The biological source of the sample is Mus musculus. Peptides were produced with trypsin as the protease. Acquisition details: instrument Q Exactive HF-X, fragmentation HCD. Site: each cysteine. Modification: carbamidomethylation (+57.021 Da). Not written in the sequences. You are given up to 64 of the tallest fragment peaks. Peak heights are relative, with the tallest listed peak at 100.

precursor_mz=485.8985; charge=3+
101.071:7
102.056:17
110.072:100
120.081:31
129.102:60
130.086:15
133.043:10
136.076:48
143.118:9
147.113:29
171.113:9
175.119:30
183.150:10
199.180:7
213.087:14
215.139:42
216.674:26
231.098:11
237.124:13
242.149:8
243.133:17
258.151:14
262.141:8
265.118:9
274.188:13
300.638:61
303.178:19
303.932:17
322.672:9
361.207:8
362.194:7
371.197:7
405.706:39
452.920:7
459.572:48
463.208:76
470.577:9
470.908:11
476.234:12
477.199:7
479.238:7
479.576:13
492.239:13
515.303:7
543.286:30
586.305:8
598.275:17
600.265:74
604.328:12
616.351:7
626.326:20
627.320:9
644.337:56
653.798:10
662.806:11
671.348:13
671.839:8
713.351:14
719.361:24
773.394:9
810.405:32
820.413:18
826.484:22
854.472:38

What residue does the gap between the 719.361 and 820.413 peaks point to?
Spacing 101.052 -> threonine (T), residue mass 101.048.

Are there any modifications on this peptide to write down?
Yes. To report: deamidation on N7.

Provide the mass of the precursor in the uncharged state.
The expression (m/z − 1.00728) × 3 evaluates to 1454.674 Da.

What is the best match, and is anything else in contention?
LEETYTN[Deamidated]KDVDK
Certainty: 99%

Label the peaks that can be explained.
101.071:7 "n/a"
102.056:17 "Imm-E"
110.072:100 "n/a"
120.081:31 "n/a"
129.102:60 "y1-H2O"
130.086:15 "y1-NH3"
133.043:10 "n/a"
136.076:48 "Imm-Y"
143.118:9 "n/a"
147.113:29 "y1"
171.113:9 "n/a"
175.119:30 "n/a"
183.150:10 "n/a"
199.180:7 "n/a"
213.087:14 "n/a"
215.139:42 "a2"
216.674:26 "n/a"
231.098:11 "n/a"
237.124:13 "n/a"
242.149:8 "n/a"
243.133:17 "b2"
258.151:14 "n/a"
262.141:8 "y2"
265.118:9 "n/a"
274.188:13 "n/a"
300.638:61 "n/a"
303.178:19 "n/a"
303.932:17 "n/a"
322.672:9 "n/a"
361.207:8 "y3"
362.194:7 "n/a"
371.197:7 "n/a"
405.706:39 "n/a"
452.920:7 "n/a"
459.572:48 "n/a"
463.208:76 "n/a"
470.577:9 "n/a"
470.908:11 "n/a"
476.234:12 "y4"
477.199:7 "n/a"
479.238:7 "n/a"
479.576:13 "n/a"
492.239:13 "y8²⁺"
515.303:7 "n/a"
543.286:30 "n/a"
586.305:8 "n/a"
598.275:17 "y10-H2O²⁺"
600.265:74 "n/a"
604.328:12 "y5"
616.351:7 "n/a"
626.326:20 "n/a"
627.320:9 "n/a"
644.337:56 "n/a"
653.798:10 "n/a"
662.806:11 "y11-H2O²⁺"
671.348:13 "n/a"
671.839:8 "n/a"
713.351:14 "n/a"
719.361:24 "y6"
773.394:9 "n/a"
810.405:32 "n/a"
820.413:18 "y7"
826.484:22 "n/a"
854.472:38 "n/a"

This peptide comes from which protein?
Hydroxymethylglutaryl-CoA synthase, mitochondrial (Hmgcs2, P54869), residues 343 to 354.

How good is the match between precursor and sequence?
Error -2.7 ppm vs. calculated m/z 485.8998.

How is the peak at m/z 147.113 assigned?
m/z 147.113 is assigned as y1, that is, the last residue (K), charge 1+.